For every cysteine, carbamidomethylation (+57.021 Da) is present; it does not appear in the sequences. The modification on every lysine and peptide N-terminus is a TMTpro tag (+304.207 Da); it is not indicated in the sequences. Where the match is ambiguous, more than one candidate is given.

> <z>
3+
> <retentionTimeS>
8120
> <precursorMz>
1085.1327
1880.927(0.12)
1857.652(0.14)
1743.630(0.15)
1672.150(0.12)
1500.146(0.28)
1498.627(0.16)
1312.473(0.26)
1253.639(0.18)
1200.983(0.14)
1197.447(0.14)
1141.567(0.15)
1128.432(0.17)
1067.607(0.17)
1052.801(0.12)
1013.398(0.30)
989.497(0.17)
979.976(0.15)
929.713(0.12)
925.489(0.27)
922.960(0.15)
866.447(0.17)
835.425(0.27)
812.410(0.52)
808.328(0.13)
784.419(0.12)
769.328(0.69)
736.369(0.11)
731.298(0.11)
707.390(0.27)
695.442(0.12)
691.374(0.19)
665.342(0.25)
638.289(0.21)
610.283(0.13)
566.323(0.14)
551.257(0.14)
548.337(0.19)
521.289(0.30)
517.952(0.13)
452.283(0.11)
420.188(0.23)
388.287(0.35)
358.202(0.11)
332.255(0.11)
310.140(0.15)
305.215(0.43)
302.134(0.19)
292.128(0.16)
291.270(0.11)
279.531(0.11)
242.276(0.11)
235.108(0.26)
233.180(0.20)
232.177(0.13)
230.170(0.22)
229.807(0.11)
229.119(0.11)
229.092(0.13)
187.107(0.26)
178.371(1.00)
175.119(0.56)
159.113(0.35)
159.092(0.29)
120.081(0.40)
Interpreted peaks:
769.328,y6
175.119,y1
305.215,tag ion
120.081,immonium F
1013.398,y8
159.092,immonium W
707.390,b6²⁺
1312.473,y11-H3PO4
420.188,y3-NH3
638.289,y5
1128.432,y9
866.447,b4
979.976,b10²⁺
1197.447,y10-H3PO4
1857.652,y15-H3PO4
566.323,b2
551.257,y4
452.283,b1
Peptide call: FNNWKDWEDDS[Phospho]DEDMSNFDR
Certainty: 99%
Calculated mass: 3252.3629 Da; Matched intensity: 35%

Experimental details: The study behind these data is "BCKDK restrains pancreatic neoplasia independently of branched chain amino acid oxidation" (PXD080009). Organism: Mus musculus. Experimental condition: material: pancreas tissue; extract: phosphopeptide enrichment (Fe-NTA). Proteins were subjected to digestion with trypsin. Tandem mass spectra were obtained on Orbitrap Fusion Lumos by means of HCD fragmentation.